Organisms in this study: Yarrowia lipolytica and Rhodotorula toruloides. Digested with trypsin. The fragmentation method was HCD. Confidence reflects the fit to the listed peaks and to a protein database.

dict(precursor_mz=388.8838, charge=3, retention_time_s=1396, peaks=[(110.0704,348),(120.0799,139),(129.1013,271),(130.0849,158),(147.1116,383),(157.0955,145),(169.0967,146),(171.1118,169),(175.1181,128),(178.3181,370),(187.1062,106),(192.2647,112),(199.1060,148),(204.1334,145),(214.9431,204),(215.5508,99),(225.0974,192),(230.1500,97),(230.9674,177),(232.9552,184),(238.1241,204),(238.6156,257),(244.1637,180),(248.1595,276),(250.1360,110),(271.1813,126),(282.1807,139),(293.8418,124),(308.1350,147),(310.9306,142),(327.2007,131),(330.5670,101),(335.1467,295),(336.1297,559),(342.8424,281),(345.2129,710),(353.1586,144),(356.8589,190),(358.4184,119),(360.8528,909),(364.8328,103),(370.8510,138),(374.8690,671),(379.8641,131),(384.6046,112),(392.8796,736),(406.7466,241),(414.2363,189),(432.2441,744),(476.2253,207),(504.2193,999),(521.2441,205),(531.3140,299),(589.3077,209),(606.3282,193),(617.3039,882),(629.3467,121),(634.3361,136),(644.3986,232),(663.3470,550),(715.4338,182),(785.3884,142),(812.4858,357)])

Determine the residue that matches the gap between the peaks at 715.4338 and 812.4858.
The distance between the peaks is 97.0520, which fits the residue mass of proline (P), 97.0528.

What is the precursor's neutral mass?
1163.630 Da [(m/z − 1.00728) × 3].

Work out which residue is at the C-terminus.
Lysine (K)

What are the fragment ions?
imm H	110.07
y_1-18	129.10
y_1-17	130.08
y_1	147.11
PA internal	169.10
PT-28 internal	171.11
VS internal	187.11
PT internal	199.11
SH internal	225.10
y_2-18	230.15
y_2	248.16
PAL internal	282.18
y_3-18	327.20
b_3-18	335.15
b_3-17	336.13
y_3	345.21
b_3	353.16
y_8^2	406.75
y_4-18	414.24
y_4	432.24
b_5-17	504.22
b_5	521.24
y_5	531.31
b_6-17	617.30
b_6	634.34
y_6	644.40
y_7	715.43
y_8	812.49

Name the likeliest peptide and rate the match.
QSHPALVSPTK
Match probability: 0.99

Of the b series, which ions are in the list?
b3, b5 and b6.

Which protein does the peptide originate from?
histidine kinase (FGENESH: predicted gene_3.209, A0A0K3CB90, Rhodotorula toruloides), residues 48 to 58 (shared; other genes: 1).